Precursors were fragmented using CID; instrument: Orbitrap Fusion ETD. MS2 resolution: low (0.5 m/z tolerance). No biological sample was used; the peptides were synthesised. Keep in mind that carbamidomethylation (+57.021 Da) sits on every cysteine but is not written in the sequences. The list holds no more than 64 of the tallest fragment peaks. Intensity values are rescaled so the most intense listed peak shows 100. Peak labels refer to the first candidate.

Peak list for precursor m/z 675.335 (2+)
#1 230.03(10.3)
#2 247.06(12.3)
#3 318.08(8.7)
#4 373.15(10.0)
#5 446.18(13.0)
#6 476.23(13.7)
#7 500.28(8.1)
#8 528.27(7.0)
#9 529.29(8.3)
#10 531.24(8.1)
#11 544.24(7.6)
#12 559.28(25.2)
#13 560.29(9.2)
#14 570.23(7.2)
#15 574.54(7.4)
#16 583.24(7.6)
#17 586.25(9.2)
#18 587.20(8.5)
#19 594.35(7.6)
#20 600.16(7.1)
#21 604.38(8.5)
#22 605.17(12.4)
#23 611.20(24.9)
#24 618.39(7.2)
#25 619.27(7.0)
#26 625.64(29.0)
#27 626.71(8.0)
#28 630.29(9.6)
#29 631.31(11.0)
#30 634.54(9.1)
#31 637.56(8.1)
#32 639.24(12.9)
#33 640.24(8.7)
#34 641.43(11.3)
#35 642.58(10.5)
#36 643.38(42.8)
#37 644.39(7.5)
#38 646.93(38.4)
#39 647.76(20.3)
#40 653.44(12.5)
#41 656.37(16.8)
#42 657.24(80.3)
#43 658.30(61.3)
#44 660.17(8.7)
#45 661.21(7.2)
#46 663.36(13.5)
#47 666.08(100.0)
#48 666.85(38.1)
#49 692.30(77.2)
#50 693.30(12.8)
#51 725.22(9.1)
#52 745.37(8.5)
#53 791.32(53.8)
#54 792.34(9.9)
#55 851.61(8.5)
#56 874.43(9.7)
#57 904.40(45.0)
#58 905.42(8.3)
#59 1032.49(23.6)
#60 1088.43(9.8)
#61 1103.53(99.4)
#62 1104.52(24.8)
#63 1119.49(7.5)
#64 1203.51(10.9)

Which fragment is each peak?
476.23 -> y4, 605.17 -> y5 +E, 692.30 -> y6 +S, 791.32 -> y7 +V, 904.40 -> y8 +L, 1032.49 -> y9 +Q, 1103.53 -> y10 +A, 247.06 -> b2 +M(ox)V, 318.08 -> b3 +A, 446.18 -> b4 +Q, 559.28 -> b5 +L, 745.37 -> b7 +VS, 874.43 -> b8 +E, 1088.43 -> b10 +DV, 1203.51 -> b11 +D, 531.24 -> a5, 630.29 -> a6, 666.08 -> parent-H2O++, 560.29 -> b5 M+1, 693.30 -> y6 M+1, 792.34 -> y7 M+1, 905.42 -> y8 M+1, 1104.52 -> y10 M+1

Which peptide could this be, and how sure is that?
M(ox)VAQLVSEDVDK
Confidence: 0.99

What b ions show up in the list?
b2, b3, b4, b5, b7, b8, b10 and b11.